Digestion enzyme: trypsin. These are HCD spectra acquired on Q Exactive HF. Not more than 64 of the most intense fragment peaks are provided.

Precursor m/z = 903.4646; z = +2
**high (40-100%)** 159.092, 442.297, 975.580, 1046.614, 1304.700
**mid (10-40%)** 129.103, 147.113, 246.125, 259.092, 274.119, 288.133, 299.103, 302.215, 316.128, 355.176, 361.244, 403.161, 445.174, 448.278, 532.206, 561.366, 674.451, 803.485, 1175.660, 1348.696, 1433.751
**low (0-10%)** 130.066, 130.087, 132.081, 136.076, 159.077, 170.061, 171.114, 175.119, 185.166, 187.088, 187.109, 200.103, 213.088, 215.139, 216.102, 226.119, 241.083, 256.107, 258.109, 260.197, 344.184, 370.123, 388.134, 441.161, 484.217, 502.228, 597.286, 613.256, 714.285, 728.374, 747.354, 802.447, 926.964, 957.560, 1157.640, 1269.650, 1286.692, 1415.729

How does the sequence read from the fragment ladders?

The precursor at m/z 903.4646 with charge 2+ has a neutral mass of 1804.915 Da.

The y ladder begins at 19.018 (water plus a proton) and is read from the C-terminus:
y1 147.113: +128.095 = K
y2 260.197: +113.084 = L/I
y3 361.244: +101.047 = T
y4 448.278: +87.034 = S
y5 561.366: +113.088 = L/I
y6 674.451: +113.085 = L/I
y7 803.485: +129.034 = E
y9 975.580: +172.095 = a gap (could be A + T, in either order)
y10 1046.614: +71.034 = A
y11 1175.660: +129.046 = E
y12 1304.700: +129.040 = E
y13 1433.751: +129.051 = E
How far from the last y ion to MH+? 372.17 = tentatively W + W

Reading the b ions from the N-terminus, with a proton (1.007) as the start:
b2 187.109: +186.102 = a gap (could be S + V, in either order)
b4 502.228: +315.119 = a gap (could be E + W, in either order)

Between the cleavages of b 187.109 and y 1433.751, by the precursor mass: 186.07 = W

That gives <186.102>WEEEA<172.095>ELLSTLK; these steps do not settle the rest. L stands for leucine or isoleucine, which have the same mass.

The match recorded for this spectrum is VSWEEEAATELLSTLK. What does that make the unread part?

VS accounts for the 186.102 gap (calc. 186.100).
AT accounts for the 172.095 gap (calc. 172.085).
Calculated mass 1804.909 Da; observed 1804.915 Da.

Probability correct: 0.99
Marked peaks:
* 147.113 = y1
* 260.197 = y2
* 361.244 = y3
* 448.278 = y4
* 561.366 = y5
* 674.451 = y6
* 803.485 = y7
* 975.580 = y9
* 1046.614 = y10
* 1175.660 = y11
* 1304.700 = y12
* 1433.751 = y13
* 187.109 = b2
* 502.228 = b4
* 129.103 = y1-H2O
* 130.087 = y1-NH3
* 957.560 = y9-H2O
* 1157.640 = y11-H2O
* 1286.692 = y12-H2O
* 1415.729 = y13-H2O
* 355.176 = b3-H2O
* 484.217 = b4-H2O
* 613.256 = b5-H2O
* 215.139 = TL internal
* 241.083 = EE-H2O internal
* 246.125 = SW-CO internal
* 256.107 = SW-H2O internal
* 259.092 = EE internal
* 274.119 = SW internal
* 288.133 = WE-CO internal
* 316.128 = WE internal
* 344.184 = TEL internal
* 370.123 = EEE-H2O internal
* 388.134 = EEE internal
* 403.161 = SWE internal
* 445.174 = WEE internal
* 532.206 = SWEE internal
* 159.092 = immonium W